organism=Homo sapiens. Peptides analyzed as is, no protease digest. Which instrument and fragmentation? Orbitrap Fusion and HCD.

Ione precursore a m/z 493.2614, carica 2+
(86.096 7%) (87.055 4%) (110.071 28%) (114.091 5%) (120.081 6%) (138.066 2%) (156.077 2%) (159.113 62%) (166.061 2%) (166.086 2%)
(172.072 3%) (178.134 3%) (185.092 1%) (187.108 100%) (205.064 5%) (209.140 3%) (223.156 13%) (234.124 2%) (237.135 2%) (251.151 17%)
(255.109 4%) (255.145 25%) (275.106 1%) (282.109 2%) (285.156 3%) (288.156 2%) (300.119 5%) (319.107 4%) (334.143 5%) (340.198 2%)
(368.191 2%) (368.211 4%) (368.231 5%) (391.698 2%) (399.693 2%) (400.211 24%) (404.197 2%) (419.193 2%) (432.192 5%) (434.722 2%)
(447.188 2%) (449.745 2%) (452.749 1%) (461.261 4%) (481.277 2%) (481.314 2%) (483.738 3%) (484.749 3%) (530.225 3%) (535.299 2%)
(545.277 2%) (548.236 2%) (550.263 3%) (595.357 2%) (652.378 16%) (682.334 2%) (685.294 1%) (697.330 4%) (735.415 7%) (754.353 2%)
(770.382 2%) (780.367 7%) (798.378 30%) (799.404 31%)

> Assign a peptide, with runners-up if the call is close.
SVM(+15.99)GNIIHV
Confidence in the match: secure, 99%
Also possible: nothing close

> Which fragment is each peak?
86.10 Imm-L/I, 87.06 Imm-N, 110.07 Imm-H, 159.11 a2, 172.07 int GN, 187.11 b2, 205.06 int M(+15.99)G, 223.16 int IH-28, 237.14 y2-18, 251.15 int IH, 255.15 y2, 285.16 int GNI, 319.11 int M(+15.99)GN, 334.14 b3, 368.21 y7-64^2, 368.23 y3, 391.70 y7-17^2, 400.21 y7^2, 432.19 int M(+15.99)GNI, 434.72 b8^2, 449.75 y8^2, 461.26 precursor-64^2, 481.31 y4, 484.75 precursor-17^2, 595.36 y5, 652.38 y6, 735.42 y7-64

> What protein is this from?
Histone-lysine N-methyltransferase SETD1B (SETD1B, Q9UPS6), residues 168 to 176.